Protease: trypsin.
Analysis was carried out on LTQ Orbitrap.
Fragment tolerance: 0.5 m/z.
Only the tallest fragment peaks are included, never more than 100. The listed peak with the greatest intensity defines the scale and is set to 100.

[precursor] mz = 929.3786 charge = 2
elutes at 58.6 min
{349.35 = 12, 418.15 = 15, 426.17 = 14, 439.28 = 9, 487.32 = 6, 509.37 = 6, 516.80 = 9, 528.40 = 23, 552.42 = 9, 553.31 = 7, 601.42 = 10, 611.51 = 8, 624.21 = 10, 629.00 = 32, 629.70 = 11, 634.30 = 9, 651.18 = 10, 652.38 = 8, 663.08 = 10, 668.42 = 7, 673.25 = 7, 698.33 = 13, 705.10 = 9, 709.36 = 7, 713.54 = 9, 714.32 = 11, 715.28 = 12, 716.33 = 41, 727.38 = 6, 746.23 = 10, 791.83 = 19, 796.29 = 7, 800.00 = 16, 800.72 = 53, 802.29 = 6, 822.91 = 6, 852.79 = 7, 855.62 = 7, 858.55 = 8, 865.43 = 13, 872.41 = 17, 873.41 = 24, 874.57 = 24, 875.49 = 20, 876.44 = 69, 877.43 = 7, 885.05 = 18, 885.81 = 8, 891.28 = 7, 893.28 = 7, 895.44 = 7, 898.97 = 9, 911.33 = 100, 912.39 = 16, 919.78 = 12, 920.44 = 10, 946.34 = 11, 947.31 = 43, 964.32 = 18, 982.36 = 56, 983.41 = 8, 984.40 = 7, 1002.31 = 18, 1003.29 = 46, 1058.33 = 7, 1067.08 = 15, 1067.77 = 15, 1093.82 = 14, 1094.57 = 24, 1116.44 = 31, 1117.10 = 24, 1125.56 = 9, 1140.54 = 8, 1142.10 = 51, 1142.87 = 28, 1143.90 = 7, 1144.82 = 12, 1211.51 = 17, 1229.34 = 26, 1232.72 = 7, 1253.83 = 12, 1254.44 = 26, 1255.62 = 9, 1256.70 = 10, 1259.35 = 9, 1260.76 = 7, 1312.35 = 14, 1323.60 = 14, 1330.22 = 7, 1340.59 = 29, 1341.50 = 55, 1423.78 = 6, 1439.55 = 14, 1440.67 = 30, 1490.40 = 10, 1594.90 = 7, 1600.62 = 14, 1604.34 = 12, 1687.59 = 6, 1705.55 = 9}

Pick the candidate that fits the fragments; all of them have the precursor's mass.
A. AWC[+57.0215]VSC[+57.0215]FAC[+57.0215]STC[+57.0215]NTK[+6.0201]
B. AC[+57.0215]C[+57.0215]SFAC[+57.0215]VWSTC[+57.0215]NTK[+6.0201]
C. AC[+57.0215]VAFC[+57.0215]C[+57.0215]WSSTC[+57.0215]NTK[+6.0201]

Pick A, AWC[+57.0215]VSC[+57.0215]FAC[+57.0215]STC[+57.0215]NTK[+6.0201]. The counts of b and y ions that match are 21 for A, 10 for B and 10 for C.

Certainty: 0.99
Annotated peaks: 528.40 (y4), 629.00 (y5), 716.33 (y6), 876.44 (y7), 947.31 (y8), 1094.57 (y9), 1254.44 (y10), 1341.50 (y11), 1440.67 (y12), 1600.62 (y13), 800.72 (y13^2), 418.15 (b3), 911.33 (b7), 982.36 (b8), 1142.10 (b9), 1229.34 (b10), 1490.40 (b12), 1705.55 (b14), 698.33 (y6-18), 1323.60 (y11-18), 746.23 (b6-18), 893.28 (b7-18), 964.32 (b8-18), 1211.51 (b10-18), 1312.35 (b11-18), 1687.59 (b14-18), 920.44 (prec-18^2), 877.43 (y7+i), 912.39 (b7+i), 983.41 (b8+i), 1255.62 (y10+i)